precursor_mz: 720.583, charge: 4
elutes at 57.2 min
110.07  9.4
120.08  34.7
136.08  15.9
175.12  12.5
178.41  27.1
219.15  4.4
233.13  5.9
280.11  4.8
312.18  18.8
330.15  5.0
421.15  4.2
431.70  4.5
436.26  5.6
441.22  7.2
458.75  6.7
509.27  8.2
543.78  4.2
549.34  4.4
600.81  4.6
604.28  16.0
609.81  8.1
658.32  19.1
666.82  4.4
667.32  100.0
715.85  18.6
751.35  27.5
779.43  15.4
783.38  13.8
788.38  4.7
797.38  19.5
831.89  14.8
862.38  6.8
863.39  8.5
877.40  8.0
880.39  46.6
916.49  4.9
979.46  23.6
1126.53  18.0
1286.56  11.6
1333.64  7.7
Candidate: [+304.2071]-MITEHTSNDPYC[+57.0215]FVEFYEHR - 0.99
Bond coverage: 17 of 19 | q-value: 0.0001 | Precursor neutral mass: 2878.303 Da
Fragment annotation: 110.07 = Imm-H, 120.08 = Imm-F, 136.08 = Imm-Y, 175.12 = y1, 312.18 = y2, 421.15 = internal PYC[+57.0215], 431.70 = y6-H2O++, 436.26 = b1, 441.22 = y3, 458.75 = b5++, 509.27 = b6++, 543.78 = b7-H2O++, 549.34 = b2, 600.81 = b8-H2O++, 604.28 = y4, 609.81 = b8++, 658.32 = b9-H2O++, 667.32 = b9++, 715.85 = b10++, 751.35 = y5, 779.43 = b4, 788.38 = b11-H2O++, 797.38 = b11++, 862.38 = y6-H2O, 877.40 = b12++, 880.39 = y6, 916.49 = b5, 979.46 = y7, 1126.53 = y8, 1286.56 = y9, 1333.64 = b9

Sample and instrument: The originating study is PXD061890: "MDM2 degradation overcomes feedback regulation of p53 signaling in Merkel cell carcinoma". Organism(s): Homo sapiens. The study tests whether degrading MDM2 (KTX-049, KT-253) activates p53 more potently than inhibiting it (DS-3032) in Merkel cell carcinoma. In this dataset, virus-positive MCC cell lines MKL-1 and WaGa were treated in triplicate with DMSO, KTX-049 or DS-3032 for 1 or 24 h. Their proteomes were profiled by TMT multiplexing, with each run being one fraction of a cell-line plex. Proteins were digested with trypsin. MS2 spectra: HCD, acquired on Orbitrap Fusion Lumos.